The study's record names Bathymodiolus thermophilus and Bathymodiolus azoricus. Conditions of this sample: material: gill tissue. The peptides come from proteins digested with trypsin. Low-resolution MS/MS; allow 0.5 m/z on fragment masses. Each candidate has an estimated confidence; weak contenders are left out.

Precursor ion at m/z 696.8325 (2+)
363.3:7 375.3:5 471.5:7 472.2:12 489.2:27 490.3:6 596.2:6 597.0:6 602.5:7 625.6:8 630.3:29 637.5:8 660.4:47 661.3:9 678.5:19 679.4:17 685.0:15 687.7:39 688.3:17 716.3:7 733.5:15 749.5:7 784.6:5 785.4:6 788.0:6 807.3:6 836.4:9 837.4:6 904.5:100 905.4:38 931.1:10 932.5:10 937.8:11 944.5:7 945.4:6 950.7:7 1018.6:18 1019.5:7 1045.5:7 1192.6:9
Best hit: STDANPFPSIMGR
Match confidence: almost certain
Close rivals: none
Monoisotopic mass: 1391.6503 Da | Precursor mass error: +0.1 ppm | Explained intensity: 57% | Bond coverage: 4 of 12 | Measured neutral mass: 1391.650 Da
Ions assigned:
- 904.5: y8
- 660.4: y6
- 687.7: prec-H2O(2+)
- 905.4: y8+i
- 489.2: b5
- 1018.6: y9
- 733.5: b7
- 472.2: b5-NH3
- 661.3: y6+i
- 363.3: y3
- 716.3: b7-NH3
- 1019.5: y9+i
- 490.3: b5+i
- 375.3: b4